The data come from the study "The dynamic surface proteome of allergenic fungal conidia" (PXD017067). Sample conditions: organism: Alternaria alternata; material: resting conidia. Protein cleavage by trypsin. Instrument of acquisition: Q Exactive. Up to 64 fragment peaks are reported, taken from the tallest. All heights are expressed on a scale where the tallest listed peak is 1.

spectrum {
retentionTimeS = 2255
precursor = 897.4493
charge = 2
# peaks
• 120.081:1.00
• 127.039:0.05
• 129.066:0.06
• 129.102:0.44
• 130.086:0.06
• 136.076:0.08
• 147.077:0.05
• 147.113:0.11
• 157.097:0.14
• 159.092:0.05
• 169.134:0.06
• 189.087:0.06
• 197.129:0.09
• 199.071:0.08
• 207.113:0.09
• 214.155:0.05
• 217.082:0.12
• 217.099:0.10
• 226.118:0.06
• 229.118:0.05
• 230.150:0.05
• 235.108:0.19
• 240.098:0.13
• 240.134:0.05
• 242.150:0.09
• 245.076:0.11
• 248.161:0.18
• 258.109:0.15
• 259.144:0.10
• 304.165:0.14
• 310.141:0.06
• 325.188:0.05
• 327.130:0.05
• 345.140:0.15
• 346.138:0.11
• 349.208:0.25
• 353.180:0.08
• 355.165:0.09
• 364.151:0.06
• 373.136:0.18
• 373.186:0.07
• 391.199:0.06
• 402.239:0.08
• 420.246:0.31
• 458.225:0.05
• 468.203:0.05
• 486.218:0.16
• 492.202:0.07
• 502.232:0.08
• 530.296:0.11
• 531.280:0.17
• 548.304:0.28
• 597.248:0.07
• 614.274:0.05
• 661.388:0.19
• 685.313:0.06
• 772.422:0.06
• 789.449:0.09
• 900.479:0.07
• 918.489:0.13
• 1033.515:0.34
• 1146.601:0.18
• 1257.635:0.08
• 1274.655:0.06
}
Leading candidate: GVFSEQIDEQIQATTK (prob. 99%)
Modifications: none | Mass error: -0.1 ppm | Bonds covered: 14 of 15 | Source protein: Importin subunit alpha (AA0117_g3686, A0A177DWN4) | Protein positions: 88-103 | Measured neutral mass: 1792.884 Da | Residues the ladder does not order: G1-V2
Assignments: 120.081 is immonium F | 129.102 is a2 | 1033.515 is y9 | 420.246 is y4 | 548.304 is y5 | 349.208 is y3 | 661.388 is y6 | 235.108 is internal FS | 1146.601 is y10 | 373.136 is internal DEQ | 248.161 is y2 | 531.280 is y5-NH3 | 486.218 is internal EQID | 345.140 is internal SEQ | 258.109 is internal EQ | 304.165 is b3 | 157.097 is b2 | 240.098 is internal EQ-H2O | 918.489 is y8 | 217.082 is internal SE | 147.113 is y1 | 346.138 is internal FSE-H2O | 245.076 is internal DE | 530.296 is y5-H2O | 217.099 is internal FS-H2O | 789.449 is y7 | 207.113 is internal FS-CO | 242.150 is internal QI | 402.239 is y4-H2O | 1257.635 is y11-NH3 | 502.232 is b5-H2O | 199.071 is internal SE-H2O | 373.186 is b4-H2O | 900.479 is y8-H2O | 130.086 is y1-NH3 | 391.199 is b4 | 364.151 is internal FSE | 772.422 is y7-NH3 | 1274.655 is y11 | 189.087 is internal SE-CO | 230.150 is y2-H2O | 327.130 is internal SEQ-H2O | 214.155 is internal QI-CO | 229.118 is internal ID | 458.225 is internal SEQI